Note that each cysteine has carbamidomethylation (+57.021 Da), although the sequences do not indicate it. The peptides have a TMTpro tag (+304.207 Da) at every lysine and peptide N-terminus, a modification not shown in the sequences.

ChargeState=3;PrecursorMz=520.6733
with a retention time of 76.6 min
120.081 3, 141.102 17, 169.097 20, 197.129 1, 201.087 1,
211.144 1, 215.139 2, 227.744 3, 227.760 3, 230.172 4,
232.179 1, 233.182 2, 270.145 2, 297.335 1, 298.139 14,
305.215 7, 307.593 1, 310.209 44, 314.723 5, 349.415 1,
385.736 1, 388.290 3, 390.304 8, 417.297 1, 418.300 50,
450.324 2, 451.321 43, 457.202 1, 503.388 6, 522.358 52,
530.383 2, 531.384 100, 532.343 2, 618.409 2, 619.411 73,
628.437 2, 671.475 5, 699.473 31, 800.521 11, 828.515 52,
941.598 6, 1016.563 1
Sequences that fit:
#1 LLPAELPAK, very high, 99%
Chemical formula: C61[13C]14H128N12[15N]4O18
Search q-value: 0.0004
Measured neutral mass: 1558.998 Da
Residues the ladder does not order: none
Peak identities: y1 (451.32), y2 (522.36), y3 (619.41), y3 2+ (310.21), b1 (418.30), b2 (531.38), b3 (628.44), b4 (699.47), b5 (828.52), b6 (941.60), a1 (390.30), a2 (503.39), a4 (671.48), a5 (800.52), int PA-CO (141.10), int PA (169.10), int AE (201.09), int LP (211.14), int PAE (298.14), tag ion (305.22)

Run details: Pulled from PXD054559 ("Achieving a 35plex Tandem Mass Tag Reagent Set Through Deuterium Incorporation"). organism=Homo sapiens. Sample details: material: cells. The digest was prepared with trypsin. These are HCD spectra.